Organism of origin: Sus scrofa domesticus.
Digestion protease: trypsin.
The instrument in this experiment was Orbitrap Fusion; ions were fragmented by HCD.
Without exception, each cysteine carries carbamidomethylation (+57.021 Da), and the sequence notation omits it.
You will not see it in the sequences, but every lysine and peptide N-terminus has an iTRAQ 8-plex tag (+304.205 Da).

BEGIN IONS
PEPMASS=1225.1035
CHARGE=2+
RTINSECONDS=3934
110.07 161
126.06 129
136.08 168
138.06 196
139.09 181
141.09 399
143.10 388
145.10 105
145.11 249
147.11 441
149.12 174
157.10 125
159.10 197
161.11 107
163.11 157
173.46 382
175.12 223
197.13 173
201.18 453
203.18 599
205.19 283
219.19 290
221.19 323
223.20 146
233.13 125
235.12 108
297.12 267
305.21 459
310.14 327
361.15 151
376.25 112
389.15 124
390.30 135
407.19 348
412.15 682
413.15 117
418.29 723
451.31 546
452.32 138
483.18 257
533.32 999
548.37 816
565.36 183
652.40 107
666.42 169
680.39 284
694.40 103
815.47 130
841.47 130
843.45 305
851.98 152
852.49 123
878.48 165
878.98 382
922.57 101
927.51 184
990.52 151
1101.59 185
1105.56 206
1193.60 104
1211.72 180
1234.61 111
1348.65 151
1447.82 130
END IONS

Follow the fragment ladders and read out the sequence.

The neutral mass of the precursor (m/z 1225.1035, 2+) is 2448.192 Da.

In the y series, reading runs from the C-terminus and begins at water plus a proton (19.018):
y1 451.31: +432.29 = K(+304.21)
y2 565.36: +114.05 = N
y3 694.40: +129.04 = E
y4 841.47: +147.07 = F
y6 1101.59: +260.12 = possibly L/I + M(+15.99), or P + Y (order not shown)
Last y -> MH+ (whole peptide): 1347.61 = residues left unassigned

From a start of one proton (1.007), the b ions read from the N-terminal end:
b1 418.29: +417.28 = L/I with the terminal +304.21
b2 533.32: +115.03 = D
b3 680.39: +147.07 = F
b4 843.45: +163.06 = Y
b5 990.52: +147.07 = F
b6 1105.56: +115.04 = D
b7 1234.61: +129.05 = E
b8 1348.65: +114.04 = N

These singly charged ions give only part of the sequence: LDFYFDEN<260.12>FENK. Each L may be isoleucine.

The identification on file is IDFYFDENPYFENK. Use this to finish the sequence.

PY weighs 260.116, for the gap of 260.12.
Total: 2448.210 Da calculated, 2448.192 Da from the precursor.

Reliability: near certain
Annotation:
| m/z | ion |
|---|---|
| 451.31 | y1 |
| 565.36 | y2 |
| 694.40 | y3 |
| 841.47 | y4 |
| 1101.59 | y6 |
| 418.29 | b1 |
| 533.32 | b2 |
| 680.39 | b3 |
| 843.45 | b4 |
| 990.52 | b5 |
| 1105.56 | b6 |
| 1234.61 | b7 |
| 1348.65 | b8 |
| 390.30 | a1 |
| 652.40 | a3 |
| 136.08 | immonium Y |